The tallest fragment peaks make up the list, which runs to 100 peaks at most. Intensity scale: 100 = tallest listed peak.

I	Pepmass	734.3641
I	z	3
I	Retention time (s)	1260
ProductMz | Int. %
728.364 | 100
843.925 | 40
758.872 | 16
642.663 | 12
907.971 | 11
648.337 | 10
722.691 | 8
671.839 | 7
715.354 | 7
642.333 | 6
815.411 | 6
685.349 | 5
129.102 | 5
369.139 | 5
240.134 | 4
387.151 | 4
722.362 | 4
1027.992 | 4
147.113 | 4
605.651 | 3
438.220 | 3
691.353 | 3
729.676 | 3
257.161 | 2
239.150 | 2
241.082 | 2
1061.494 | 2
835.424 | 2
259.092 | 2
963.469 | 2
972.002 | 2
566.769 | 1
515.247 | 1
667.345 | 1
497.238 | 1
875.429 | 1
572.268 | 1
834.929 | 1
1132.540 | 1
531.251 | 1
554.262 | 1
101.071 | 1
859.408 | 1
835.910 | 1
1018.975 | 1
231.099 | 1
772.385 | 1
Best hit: EEQKGLSSPLAGEGRAGGNSEK
ID confidence: almost certain, 99%
Could also be: n/a
Molecular formula: C89H149N29O36
Calculated monoisotopic mass: 2200.0720 Da
Precursor error: -0.7 ppm
Explained intensity: 86%
Bonds covered: 13 of 21
Observed mass: 2200.070 Da
Marked peaks: 101.071 (imm(Q)), 129.102 (y_1-H2O+), 147.113 (y_1+), 231.099 (a_2+), 241.082 (b_2-H2O+), 257.161 (internal-QK), 259.092 (b_2+), 369.139 (b_3-H2O+), 387.151 (b_3+), 438.220 (y_9++), 497.238 (b_4-H2O+), 515.247 (b_4+), 531.251 (y_11++), 554.262 (b_5-H2O+), 566.769 (y_12++), 572.268 (b_5+), 605.651 (y_19+++), 648.337 (y_20+++), 667.345 (b_6-H2O+), 671.839 (y_14++), 685.349 (b_6+), 691.353 (y_21+++), 715.354 (y_15++), 728.364 (prec-H2O+++), 758.872 (y_16++), 772.385 (b_7+), 815.411 (y_17++), 843.925 (y_18++), 859.408 (b_8+), 875.429 (y_9+), 907.971 (y_19++), 963.469 (b_20++), 972.002 (y_20++), 1018.975 (b_21-H2O++), 1027.992 (b_21++), 1061.494 (y_11+), 1132.540 (y_12+)

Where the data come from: Recorded for this sample: run type: standard. The method of fragmentation was HCD. Material: synthetic peptides.